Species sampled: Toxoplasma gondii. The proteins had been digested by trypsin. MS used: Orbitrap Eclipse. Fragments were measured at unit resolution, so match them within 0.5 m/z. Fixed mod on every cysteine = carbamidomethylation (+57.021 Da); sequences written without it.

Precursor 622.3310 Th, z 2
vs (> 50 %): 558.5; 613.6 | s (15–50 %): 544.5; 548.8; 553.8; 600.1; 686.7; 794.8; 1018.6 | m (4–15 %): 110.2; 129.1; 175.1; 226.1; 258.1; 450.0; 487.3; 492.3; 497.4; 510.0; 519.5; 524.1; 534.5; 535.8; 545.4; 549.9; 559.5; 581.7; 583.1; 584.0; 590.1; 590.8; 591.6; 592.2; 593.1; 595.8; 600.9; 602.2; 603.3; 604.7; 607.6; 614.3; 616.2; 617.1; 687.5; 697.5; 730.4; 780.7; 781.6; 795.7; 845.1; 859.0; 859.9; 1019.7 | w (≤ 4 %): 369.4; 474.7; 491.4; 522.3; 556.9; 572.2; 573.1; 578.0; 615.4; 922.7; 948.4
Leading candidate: KPPSHAEGAPPR
Assignment confidence: 0.85
Modifications: none
Molecular formula: C54H86N18O16
Cleavages seen: 6 of 11
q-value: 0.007
Measured neutral mass: 1242.647 Da
Peak identities: 175.1 y1, 369.4 y3, 497.4 y5, 697.5 y7, 1018.6 y10, 510.0 y10 2+, 558.5 y11 2+, 226.1 b2, 730.4 b7-NH3, 613.6 prec-H2O 2+, 110.2 imm. H, 1019.7 y10 isotope